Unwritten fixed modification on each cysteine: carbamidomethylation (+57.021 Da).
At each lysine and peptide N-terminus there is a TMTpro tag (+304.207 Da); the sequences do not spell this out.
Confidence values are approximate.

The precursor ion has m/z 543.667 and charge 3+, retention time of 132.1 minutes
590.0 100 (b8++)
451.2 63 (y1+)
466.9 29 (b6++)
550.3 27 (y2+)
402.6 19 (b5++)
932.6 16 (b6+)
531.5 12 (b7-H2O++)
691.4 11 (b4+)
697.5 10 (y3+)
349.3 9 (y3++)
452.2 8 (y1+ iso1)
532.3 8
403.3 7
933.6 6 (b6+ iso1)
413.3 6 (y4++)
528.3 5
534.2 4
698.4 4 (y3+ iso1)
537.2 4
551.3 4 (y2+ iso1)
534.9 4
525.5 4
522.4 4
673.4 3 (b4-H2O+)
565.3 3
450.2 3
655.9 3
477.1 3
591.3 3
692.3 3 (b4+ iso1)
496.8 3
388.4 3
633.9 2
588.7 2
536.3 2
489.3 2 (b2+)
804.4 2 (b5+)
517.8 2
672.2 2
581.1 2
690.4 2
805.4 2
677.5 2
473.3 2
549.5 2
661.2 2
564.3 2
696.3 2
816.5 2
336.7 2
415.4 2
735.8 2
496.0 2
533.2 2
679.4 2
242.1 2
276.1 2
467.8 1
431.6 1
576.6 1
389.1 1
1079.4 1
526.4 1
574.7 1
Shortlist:
#1 ALSDLQFVK	near certain
Chemical formula: C63[13C]14H127N13[15N]4O20; Theoretical neutral mass: 1627.9794 Da; Explained intensity: 74%; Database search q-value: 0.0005; Protein: Metal transporter CNNM2 (CNNM2, Q9H8M5); Taxon: Homo sapiens

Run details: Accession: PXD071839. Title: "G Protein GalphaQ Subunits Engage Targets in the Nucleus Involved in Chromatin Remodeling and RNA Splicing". The sample was taken from Homo sapiens. Conditions of this sample: strain: HEK293A; material: cells; extract: streptavidin pulldown of biotinylated proteins; multiplexed conditions: Galphaq(Q209L)-TurboID, Galphaq(wild type)-TurboID, TurboID-CaaX control. Enzymatic digestion was performed using trypsin. Instrument = Orbitrap Fusion; fragmentation = CID. Fragment masses are of low resolution, good to about 0.5 m/z.